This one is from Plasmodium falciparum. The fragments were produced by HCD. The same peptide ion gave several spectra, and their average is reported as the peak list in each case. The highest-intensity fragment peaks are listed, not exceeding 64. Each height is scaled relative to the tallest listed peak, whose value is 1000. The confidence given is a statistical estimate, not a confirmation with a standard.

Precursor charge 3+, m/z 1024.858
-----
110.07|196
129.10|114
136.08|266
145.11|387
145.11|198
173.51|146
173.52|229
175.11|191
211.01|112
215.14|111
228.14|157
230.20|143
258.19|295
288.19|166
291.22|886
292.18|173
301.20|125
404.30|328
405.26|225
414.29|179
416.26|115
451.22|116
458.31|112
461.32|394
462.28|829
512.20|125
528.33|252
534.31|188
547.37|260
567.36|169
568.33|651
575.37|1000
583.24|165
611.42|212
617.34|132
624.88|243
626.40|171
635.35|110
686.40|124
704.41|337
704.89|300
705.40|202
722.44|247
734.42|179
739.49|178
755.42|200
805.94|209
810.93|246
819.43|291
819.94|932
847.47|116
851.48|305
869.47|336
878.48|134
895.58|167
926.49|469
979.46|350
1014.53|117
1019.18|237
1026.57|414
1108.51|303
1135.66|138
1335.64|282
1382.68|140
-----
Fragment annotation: {"y(1)": 291.22, "y(2)": 404.30, "y(3)": 461.32, "y(4)": 575.37, "y(5)": 704.41, "y(6)": 819.43, "y(7)": 979.46, "y(8)": 1108.51, "y(10)": 1335.64, "b(1)": 258.19, "b(2)": 405.26, "b(3)": 534.31, "b(4)": 635.35, "b(7)": 1135.66, "b(7)^2+": 568.33, "b(8)^2+": 624.88, "b(9)^2+": 704.89, "b(10)^2+": 755.42, "b(11)^2+": 819.94, "b(12)^2+": 869.47, "b(13)^2+": 926.49, "y(5)-H2O": 686.40, "b(4)-H2O": 617.34, "b(11)-H2O^2+": 810.93, "b(21)-H2O^2+": 1382.68, "a(1)": 230.20, "precursor-NH3^3+": 1019.18, "int TL": 215.14, "int NL": 228.14, "tag ion": 145.11, "b(9)^2+ isotope": 705.40}
Peptide call: [iTRAQ4plex]-LFETLK[iTRAQ4plex]DIC[Carbamidomethyl]TEVNLEC[Carbamidomethyl]DENGIK[iTRAQ4plex]
Confidence: 99%
Calculated mass: 3071.5521 Da; Matched intensity: 60%; Cleavages seen: 19 of 21; From protein: Proliferating cell nuclear antigen 2 (PCNA2, Q7KQJ9); Protein's organism: Plasmodium falciparum; Order taken from the database: L5-D7